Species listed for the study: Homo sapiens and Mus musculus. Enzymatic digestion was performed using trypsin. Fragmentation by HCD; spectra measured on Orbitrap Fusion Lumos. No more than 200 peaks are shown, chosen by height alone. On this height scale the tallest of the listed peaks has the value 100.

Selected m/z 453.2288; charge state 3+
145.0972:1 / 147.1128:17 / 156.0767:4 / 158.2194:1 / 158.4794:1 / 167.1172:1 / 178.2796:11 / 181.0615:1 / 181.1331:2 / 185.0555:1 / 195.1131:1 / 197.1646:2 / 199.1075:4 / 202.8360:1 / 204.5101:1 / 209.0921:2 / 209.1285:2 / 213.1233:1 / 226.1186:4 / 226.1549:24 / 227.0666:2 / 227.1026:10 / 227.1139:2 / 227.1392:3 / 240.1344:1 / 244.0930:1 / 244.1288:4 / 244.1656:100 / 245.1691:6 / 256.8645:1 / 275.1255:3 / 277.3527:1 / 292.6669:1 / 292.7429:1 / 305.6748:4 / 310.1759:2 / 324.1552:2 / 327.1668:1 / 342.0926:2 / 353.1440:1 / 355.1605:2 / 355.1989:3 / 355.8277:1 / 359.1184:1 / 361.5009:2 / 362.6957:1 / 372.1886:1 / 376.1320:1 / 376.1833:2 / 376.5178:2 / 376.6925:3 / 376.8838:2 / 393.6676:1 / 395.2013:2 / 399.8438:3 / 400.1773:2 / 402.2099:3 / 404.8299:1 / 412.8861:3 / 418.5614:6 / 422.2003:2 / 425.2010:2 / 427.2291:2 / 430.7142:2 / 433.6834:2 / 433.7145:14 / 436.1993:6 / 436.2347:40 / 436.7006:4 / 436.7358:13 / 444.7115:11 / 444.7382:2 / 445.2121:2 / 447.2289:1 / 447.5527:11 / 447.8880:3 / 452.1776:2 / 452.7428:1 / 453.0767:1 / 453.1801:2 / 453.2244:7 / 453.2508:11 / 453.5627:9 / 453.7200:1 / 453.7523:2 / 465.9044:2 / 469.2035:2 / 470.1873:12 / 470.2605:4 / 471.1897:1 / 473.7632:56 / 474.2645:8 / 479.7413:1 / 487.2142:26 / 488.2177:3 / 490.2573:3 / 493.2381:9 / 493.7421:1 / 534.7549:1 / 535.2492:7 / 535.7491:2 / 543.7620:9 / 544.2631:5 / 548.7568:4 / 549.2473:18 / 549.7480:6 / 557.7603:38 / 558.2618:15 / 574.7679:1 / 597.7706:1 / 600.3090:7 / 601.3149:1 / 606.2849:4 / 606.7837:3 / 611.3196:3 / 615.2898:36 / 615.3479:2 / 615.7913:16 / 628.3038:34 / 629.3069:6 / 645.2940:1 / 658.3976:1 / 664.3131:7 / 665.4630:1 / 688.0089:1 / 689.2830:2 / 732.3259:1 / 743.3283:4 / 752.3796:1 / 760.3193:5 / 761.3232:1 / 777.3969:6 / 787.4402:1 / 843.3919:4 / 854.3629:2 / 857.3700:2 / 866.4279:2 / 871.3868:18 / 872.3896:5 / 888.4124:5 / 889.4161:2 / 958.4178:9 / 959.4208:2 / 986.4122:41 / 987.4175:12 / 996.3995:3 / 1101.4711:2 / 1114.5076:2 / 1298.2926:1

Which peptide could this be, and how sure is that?
KDQDSRSAPEPK
Estimated confidence: 99%
Not ruled out: -

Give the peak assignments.
147.1128 (y1); 226.1186 (b2-H2O); 226.1549 (y2-H2O); 227.1026 (b2-NH3); 227.1392 (y2-NH3); 244.0930 (int(DQ)); 244.1288 (b2); 244.1656 (y2); 245.1691 (y2 M+1); 324.1552 (int(PEP)); 355.1605 (b3-NH3); 355.1989 (y3-H2O); 359.1184 (int(DQD)); 372.1886 (b3); 402.2099 (int(SRSA)); 427.2291 (y8-H2O++); 436.1993 (b8-NH3++); 436.2347 (y8++); 436.7006 (b8-NH3++ M+1); 436.7358 (y8++ M+1); 444.7115 (b8++); 445.2121 (b8++ M+1); 447.2289 (parent-H2O+++); 447.5527 (parent-NH3+++); 447.8880 (parent-NH3+++ M+1); 453.2244 (parent+++); 453.5627 (parent+++ M+1); 469.2035 (b4-H2O); 470.1873 (b4-NH3); 470.2605 (y4); 471.1897 (b4-NH3 M+1); 487.2142 (b4); 488.2177 (b4 M+1); 493.2381 (b9++); 493.7421 (b9++ M+1); 548.7568 (b10-H2O++); 549.2473 (b10-NH3++); 549.7480 (b10-NH3++ M+1); 557.7603 (b10++); 558.2618 (b10++ M+1); 597.7706 (b11-NH3++); 606.2849 (b11++); 606.7837 (b11++ M+1); 615.2898 (y11++); 615.7913 (y11++ M+1); 871.3868 (b8-NH3); 872.3896 (b8-NH3 M+1); 888.4124 (b8); 889.4161 (b8 M+1); 1114.5076 (b10)

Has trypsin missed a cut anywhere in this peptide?
2 altogether: after K1 and R6.

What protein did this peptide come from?
Eukaryotic translation initiation factor 4B (EIF4B, P23588, Homo sapiens), residues 566 to 577 (not unique: other genes encoding it, 1).

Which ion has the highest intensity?
m/z 244.1656, ion y2, the last 2 residues (PK), charge 1+.